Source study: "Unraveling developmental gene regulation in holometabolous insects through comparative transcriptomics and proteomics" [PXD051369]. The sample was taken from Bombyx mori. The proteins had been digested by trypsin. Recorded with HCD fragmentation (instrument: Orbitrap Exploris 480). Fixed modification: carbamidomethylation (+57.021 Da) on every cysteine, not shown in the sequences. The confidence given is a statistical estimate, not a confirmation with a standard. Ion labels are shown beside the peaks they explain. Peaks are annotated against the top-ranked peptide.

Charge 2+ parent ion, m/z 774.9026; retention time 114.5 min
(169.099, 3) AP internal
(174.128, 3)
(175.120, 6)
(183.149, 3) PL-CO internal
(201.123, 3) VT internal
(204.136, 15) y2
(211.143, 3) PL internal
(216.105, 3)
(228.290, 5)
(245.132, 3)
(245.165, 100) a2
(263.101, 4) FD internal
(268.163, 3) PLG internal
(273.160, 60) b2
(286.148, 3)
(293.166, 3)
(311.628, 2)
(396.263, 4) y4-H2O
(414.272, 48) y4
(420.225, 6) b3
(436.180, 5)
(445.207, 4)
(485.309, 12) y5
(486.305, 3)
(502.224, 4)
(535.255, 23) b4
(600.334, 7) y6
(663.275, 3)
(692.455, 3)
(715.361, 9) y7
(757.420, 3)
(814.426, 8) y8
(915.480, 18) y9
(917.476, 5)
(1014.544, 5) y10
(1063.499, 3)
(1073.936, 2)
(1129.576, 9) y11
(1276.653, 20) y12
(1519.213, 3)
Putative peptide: [Delta:H(2)C(2)]-VFFDVTVDDAPLGK - 85%
Error: +2.2 ppm | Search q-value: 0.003 | Residues whose order the peaks leave open: V1-F2, P11-L12, G13-K14